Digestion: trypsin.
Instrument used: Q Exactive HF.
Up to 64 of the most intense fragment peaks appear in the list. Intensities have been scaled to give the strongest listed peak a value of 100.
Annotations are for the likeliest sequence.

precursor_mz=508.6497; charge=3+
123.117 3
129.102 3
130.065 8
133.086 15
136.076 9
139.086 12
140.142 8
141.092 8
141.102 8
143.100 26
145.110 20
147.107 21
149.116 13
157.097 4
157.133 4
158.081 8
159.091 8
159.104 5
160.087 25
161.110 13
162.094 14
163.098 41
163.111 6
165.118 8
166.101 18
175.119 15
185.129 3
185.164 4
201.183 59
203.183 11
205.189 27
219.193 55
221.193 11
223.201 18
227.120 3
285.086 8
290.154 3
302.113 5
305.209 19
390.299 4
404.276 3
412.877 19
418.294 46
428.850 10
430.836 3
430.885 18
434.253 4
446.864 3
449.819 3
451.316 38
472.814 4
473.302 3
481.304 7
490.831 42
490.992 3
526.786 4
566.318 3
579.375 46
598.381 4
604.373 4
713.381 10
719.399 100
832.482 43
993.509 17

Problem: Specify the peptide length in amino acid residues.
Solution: 8 residues.

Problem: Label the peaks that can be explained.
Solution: Imm-W = 159.091; whole tag = 305.209; a1 = 390.299; b1 = 418.294; y1 = 451.316; y3 = 579.375; b2 = 604.373; b3 = 719.399; b4 = 832.482

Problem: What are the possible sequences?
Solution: (+304.21)-LWDLIAGK(+304.21)
Probability: 95%

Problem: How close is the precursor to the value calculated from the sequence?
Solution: That is an error of -3.9 ppm, since the calculated m/z is 508.6517.

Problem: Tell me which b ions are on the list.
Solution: b1, b2, b3 and b4.

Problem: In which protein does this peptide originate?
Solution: Pleiotropic regulator 1 (A0A3Q1EJW3), residues 355 to 362 (shared; other genes: 1).

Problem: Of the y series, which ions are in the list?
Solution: y1 and y3.